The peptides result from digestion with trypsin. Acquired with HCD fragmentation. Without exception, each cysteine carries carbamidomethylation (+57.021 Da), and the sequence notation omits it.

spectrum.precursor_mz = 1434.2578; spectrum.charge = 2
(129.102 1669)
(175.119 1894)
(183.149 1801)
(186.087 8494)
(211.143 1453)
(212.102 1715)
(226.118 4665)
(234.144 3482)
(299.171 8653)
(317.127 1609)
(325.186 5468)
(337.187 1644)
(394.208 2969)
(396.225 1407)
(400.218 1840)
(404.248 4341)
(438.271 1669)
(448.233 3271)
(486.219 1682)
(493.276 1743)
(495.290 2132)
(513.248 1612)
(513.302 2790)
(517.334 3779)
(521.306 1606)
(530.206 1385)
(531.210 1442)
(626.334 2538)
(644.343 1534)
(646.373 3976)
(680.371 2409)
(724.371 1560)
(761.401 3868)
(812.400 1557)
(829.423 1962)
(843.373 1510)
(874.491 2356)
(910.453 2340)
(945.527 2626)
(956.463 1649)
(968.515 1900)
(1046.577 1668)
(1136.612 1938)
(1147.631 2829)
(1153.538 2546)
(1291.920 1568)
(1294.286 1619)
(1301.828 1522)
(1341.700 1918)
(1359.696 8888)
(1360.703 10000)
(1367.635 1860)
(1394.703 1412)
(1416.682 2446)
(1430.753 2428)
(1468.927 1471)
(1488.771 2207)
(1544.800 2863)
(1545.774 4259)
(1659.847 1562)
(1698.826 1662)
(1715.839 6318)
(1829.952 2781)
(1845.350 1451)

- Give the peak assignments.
  y(2): 234.144
y(4): 404.248
y(5): 517.334
y(6): 646.373
y(7): 761.401
y(8): 874.491
y(9): 945.527
y(10): 1046.577
y(11): 1147.631
y(13): 1359.696
y(14): 1430.753
y(18): 1715.839
y(27)++: 1341.700
b(2): 186.087
b(3): 299.171
b(5): 513.302
b(6): 644.343
b(8): 829.423
y(1)-H2O: 129.102
y(18)-NH3: 1698.826
b(5)-H2O: 495.290
b(6)-H2O: 626.334
b(8)-NH3: 812.400
PI-CO internal: 183.149
PI internal: 211.143
NP internal: 212.102
GAP internal: 226.118
MAN internal: 317.127
NPI internal: 325.186
ANPI internal: 396.225
NPII internal: 438.271
PDTTA internal: 486.219
y(13) iso1: 1360.703

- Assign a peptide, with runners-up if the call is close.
  GQILTMANPIIGNGGAPDTTALDELGLSK [0.90]

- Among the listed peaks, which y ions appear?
  y2, y4, y5, y6, y7, y8, y9, y10, y11, y13, y14, y18 and y27.

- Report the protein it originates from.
  Carbamoyl-phosphate synthase [ammonia], mitochondrial (CPS1, P31327), residues 91 to 119.